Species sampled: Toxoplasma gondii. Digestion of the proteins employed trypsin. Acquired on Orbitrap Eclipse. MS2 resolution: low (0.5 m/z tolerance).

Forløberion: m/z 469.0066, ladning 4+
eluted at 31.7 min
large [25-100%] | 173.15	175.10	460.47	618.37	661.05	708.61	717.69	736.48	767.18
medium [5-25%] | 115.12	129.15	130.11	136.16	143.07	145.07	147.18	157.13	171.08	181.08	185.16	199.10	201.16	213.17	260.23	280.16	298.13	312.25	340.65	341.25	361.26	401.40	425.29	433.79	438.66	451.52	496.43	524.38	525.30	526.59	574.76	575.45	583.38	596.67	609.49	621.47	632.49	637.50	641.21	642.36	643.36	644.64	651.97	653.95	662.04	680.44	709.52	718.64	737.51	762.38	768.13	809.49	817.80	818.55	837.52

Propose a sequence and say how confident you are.
AAPTVLGDRPQSPSALHR
Probability correct: 99%
Not ruled out: none

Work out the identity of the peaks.
* 115.12 = a2
* 143.07 = b2
* 175.10 = y1
* 213.17 = y3(2+)
* 312.25 = y2
* 340.65 = y6(2+)
* 341.25 = b4
* 425.29 = y3
* 496.43 = y4
* 574.76 = y10(2+)
* 583.38 = y5
* 632.49 = y11(2+)
* 661.05 = y12(2+)
* 680.44 = y6
* 717.69 = y13(2+)
* 767.18 = y14(2+) or y7
* 817.80 = y15(2+)

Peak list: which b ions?
b2 and b4.

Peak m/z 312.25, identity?
Ion y2 is the peak at m/z 312.25: the last 2 residues (HR), charge 1+.

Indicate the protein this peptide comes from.
non-specific serine/threonine protein kinase (TGME49_289050, S8EWT9), residues 1638 to 1655.

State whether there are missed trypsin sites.
Missed sites: 0.